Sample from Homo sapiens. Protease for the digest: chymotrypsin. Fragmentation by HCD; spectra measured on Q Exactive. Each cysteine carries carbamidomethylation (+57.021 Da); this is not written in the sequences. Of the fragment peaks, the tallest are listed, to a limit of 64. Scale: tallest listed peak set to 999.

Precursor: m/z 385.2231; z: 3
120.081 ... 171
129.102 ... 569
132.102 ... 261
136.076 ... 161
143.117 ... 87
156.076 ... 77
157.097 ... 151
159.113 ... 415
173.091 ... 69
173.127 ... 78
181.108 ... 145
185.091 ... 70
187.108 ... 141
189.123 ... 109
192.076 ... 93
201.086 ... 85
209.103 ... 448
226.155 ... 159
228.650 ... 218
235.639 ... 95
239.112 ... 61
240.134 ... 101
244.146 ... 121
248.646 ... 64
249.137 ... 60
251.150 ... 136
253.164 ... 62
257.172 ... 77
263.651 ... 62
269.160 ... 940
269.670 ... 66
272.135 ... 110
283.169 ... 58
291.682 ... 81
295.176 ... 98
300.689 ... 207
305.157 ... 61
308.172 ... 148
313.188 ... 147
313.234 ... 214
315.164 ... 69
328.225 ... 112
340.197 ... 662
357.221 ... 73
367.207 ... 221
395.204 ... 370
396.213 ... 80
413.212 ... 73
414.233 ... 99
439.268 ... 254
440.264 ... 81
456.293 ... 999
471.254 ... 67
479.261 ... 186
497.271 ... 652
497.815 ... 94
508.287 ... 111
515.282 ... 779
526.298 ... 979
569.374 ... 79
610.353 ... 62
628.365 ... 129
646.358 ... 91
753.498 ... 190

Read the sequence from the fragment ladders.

The precursor's neutral mass is 1152.647 Da, given m/z 385.2231 and charge 3+.

Take water plus a proton (19.018) as the start and read the y series from the C-terminus:
y1 132.102: +113.084 = L/I
y2 269.160: +137.058 = H
y3 340.197: +71.037 = A
y4 439.268: +99.071 = V
y5 526.298: +87.030 = S
MH+ exceeds the last y ion by 627.36, corresponding to a stretch of undetermined residues

Take a proton (1.007) as the start and read the b series from the N-terminus:
b2 185.091: +184.084 = a gap, perhaps P + S
b3 313.188: +128.097 = K
b4 414.233: +101.045 = T
b5 515.282: +101.049 = T
b6 628.365: +113.083 = L/I

Partial sequence: {184.084}KTTLSVAHL. Leu and Ile weigh the same, so both are written L.

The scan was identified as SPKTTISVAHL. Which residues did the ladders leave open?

184.084 Da is SP, whose residues add up to 184.085.
Total: 1152.650 Da calculated, 1152.647 Da from the precursor.

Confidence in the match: 0.99
Fragment annotation: 132.10 y1, 157.10 b3^2+, 159.11 internal SV-28, 181.11 internal AH-28, 185.09 b2, 187.11 internal SV, 209.10 internal AH, 226.16 internal PK, 249.14 b5-18^2+, 251.15 y2-18, 263.65 y5^2+, 269.16 y2, 295.18 b3-18, 308.17 internal VAH, 313.19 b3, 340.20 y3, 395.20 internal SVAH, 414.23 b4, 439.27 y4, 497.27 b5-18, 508.29 y5-18, 515.28 b5, 526.30 y5, 610.35 b6-18, 628.37 b6